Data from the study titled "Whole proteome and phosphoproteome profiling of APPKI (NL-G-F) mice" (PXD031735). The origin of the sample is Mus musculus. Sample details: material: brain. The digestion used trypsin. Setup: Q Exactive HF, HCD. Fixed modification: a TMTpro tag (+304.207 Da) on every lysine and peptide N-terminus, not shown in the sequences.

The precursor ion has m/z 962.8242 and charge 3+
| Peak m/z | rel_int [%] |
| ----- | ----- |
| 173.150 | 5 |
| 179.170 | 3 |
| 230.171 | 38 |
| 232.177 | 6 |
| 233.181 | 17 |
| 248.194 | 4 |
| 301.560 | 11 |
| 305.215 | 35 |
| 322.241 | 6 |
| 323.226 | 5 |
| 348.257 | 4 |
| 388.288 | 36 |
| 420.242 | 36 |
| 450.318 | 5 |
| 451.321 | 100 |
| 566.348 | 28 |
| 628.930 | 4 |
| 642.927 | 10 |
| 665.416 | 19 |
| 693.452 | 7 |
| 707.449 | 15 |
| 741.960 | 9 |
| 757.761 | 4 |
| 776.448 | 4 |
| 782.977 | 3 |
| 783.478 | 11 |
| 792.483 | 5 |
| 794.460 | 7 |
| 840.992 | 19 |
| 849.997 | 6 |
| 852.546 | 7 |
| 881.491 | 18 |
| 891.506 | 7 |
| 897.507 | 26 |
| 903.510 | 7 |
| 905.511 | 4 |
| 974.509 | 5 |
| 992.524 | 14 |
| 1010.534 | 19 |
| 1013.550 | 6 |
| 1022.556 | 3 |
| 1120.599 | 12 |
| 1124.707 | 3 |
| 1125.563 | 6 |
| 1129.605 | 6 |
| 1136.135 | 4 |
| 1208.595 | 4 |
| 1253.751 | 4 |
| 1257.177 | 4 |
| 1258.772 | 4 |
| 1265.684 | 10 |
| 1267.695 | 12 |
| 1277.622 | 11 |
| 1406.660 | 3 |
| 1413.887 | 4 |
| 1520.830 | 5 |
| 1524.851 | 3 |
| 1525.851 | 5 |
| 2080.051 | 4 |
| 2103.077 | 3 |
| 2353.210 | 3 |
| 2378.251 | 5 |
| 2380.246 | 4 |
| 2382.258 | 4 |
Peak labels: y1 451.321 | b1 420.242 | intact tag 305.215 | y2 566.348 | y3 665.416 | y6 1010.534 | y5 881.491 | b4^2 707.449 | y6-H2O 992.524 | b3^2 642.927 | b5-H3PO4^2 741.960 | b2 852.546 | y4 794.460 | y7 1125.563 | b4 1413.887 | y4-H2O 776.448 | y8-H3PO4 1208.595
Call: DKKES[Phospho]T[Phospho]DESEVDK
Confidence: 75%
Other candidates: DKKES[Phospho]TDES[Phospho]EVDK 25%
From protein: Leucine-rich repeat-containing protein 7 (Lrrc7, Q80TE7) | Protein positions: 662-674 | Species: Mus musculus